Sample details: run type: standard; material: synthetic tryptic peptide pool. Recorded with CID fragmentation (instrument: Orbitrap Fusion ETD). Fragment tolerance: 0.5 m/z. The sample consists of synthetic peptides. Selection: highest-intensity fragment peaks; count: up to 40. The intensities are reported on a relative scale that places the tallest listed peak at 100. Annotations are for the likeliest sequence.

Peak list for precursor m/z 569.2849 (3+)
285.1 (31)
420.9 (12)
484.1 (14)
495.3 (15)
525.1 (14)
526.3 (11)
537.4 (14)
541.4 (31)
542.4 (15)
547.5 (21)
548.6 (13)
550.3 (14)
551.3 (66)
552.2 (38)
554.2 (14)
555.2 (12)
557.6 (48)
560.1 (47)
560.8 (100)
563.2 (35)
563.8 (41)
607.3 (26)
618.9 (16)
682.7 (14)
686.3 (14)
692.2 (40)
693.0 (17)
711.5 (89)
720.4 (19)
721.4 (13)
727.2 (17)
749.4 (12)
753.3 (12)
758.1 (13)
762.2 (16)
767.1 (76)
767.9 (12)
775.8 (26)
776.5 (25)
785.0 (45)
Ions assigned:
| m/z | ion |
|---|---|
| 607.3 | y5 |
| 720.4 | y6 |
| 525.1 | y9²⁺ |
| 711.5 | y13²⁺ |
| 785.0 | y14²⁺ |
| 285.1 | b2 |
| 550.3 | b10²⁺ |
| 618.9 | b11²⁺ |
| 682.7 | b12²⁺ |
| 554.2 | b5-NH3 |
| 420.9 | b8-H2O²⁺ |
| 775.8 | b14²⁺ or y14-H2O²⁺ |
Match: HFSQASSLQLHQSVH (very high, 99%)
Modified residues: none
Molecular formula: C74H112N24O23
Calculated mass: 1704.8332 Da
Precursor error: -0.2 ppm
Share of listed intensity explained: 29%
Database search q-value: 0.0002
Termini: one end was not made by the enzyme
Stretches of unproven order: S3-S6, S7-Q9, S13-H15